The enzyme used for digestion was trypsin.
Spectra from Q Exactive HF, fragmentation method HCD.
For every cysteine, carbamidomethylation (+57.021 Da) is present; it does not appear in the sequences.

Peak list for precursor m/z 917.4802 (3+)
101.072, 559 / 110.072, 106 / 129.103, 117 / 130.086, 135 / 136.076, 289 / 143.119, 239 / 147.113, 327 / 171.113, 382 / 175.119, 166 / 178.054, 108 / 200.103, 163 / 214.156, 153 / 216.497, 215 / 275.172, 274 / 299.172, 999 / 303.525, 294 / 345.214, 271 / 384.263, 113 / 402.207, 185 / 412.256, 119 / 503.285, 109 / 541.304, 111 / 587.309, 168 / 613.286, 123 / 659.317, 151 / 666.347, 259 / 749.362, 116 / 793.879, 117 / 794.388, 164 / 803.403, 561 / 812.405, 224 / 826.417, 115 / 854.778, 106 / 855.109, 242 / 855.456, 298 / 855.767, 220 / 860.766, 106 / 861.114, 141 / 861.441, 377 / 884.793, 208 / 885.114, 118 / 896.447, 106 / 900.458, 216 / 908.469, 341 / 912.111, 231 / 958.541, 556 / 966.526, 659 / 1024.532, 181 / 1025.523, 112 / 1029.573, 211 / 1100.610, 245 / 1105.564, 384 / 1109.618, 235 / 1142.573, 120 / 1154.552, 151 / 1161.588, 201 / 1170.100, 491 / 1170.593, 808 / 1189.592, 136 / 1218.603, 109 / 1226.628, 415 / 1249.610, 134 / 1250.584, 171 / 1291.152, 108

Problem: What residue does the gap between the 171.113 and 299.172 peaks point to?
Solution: They sit 128.059 apart, and that matches glutamine (Q) (residue mass 128.059).

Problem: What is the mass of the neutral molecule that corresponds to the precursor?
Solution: 2749.419 Da, i.e. (m/z − 1.00728) × 3.

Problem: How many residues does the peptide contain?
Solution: 24 residues long.

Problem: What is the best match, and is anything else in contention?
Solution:
1. VAQIEYDPNRTSYIALIHYLDGAK: 0.99

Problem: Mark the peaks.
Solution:
  299.172 b3
  1170.593 y20++ isotope
  966.526 y17++
  803.403 y7
  101.072 imm. Q
  1170.100 y20++
  1226.628 y21++
  1105.564 y19++
  171.113 b2
  861.441 b15++
  147.113 y1
  136.076 imm. Y
  275.172 y3
  666.347 y6
  1100.610 y10
  143.119 a2
  1029.573 y9
  1161.588 y20-NH3++
  402.207 y7++
  200.103 internal AQ
  130.086 y1-NH3
  412.256 b4
  129.103 y1-H2O
  384.263 a4
  541.304 b5
  503.285 y5
  110.072 imm. H